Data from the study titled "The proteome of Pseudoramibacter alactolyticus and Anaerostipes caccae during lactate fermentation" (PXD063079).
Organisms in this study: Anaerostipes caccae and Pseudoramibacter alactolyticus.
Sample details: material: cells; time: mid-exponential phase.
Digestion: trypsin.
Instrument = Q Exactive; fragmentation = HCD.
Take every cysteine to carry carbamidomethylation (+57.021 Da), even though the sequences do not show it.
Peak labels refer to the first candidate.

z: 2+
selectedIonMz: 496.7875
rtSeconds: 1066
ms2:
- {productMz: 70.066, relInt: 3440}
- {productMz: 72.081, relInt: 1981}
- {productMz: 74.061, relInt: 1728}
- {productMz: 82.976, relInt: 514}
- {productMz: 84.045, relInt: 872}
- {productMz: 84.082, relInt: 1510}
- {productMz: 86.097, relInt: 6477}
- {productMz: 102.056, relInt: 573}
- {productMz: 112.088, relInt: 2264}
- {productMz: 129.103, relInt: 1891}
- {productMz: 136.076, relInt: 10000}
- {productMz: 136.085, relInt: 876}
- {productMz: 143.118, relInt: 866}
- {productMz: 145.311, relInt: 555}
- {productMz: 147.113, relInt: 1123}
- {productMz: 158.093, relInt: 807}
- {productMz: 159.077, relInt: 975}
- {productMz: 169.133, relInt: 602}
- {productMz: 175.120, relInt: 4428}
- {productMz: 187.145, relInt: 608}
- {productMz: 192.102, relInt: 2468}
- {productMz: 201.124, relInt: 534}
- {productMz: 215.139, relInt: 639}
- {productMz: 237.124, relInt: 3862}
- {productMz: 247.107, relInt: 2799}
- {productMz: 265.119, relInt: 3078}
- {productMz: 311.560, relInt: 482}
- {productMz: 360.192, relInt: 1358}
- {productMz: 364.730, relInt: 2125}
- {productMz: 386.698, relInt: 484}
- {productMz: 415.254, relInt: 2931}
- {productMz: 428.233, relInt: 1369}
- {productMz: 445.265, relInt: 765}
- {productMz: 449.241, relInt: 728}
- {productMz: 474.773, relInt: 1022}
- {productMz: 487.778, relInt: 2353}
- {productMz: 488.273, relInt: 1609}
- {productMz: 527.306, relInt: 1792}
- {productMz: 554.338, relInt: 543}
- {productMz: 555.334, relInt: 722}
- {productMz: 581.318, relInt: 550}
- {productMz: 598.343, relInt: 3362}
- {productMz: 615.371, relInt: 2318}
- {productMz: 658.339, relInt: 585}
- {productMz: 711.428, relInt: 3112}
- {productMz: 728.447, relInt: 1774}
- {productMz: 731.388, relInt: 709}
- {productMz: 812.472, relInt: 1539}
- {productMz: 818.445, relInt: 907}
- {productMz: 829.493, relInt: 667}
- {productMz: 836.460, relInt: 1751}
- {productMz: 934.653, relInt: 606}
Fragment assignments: 175.120 -> y1 +R; 445.265 -> y3 +NR; 615.371 -> y5 +AV; 728.447 -> y6 +L; 364.730 -> y6²⁺; 829.493 -> y7 +T; 415.254 -> y7²⁺; 265.119 -> b2 +YT; 449.241 -> b4 +LA; 818.445 -> b7 +VNR; 158.093 -> y1-NH3; 428.233 -> y3-NH3; 527.306 -> y4-NH3; 598.343 -> y5-NH3; 711.428 -> y6-NH3; 812.472 -> y7-NH3; 247.107 -> b2-H2O; 360.192 -> b3-H2O; 237.124 -> a2; 487.778 -> parent-H2O²⁺; 488.273 -> parent-NH3²⁺; 187.145 -> internal TL-CO; 215.139 -> internal TL; 72.081 -> imm V; 74.061 -> imm T; 86.097 -> imm L/I; 112.088 -> imm R-NH3; 136.076 -> imm Y
Putative peptide: YTLAVNRR
Estimated probability: 99%
Modifications: none
Elemental formula: C43H73N15O12
Calculated monoisotopic mass: 991.5563 Da
Share of listed intensity explained: 74%
Bonds covered: 6 of 7
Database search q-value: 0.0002
Protein match: Single-stranded DNA-binding protein (ANACAC_02159, B0MFR0)
Residues: 30-37
Organism: Anaerostipes caccae
Neutral mass: 991.560 Da
Order not shown by the fragments: N6-R7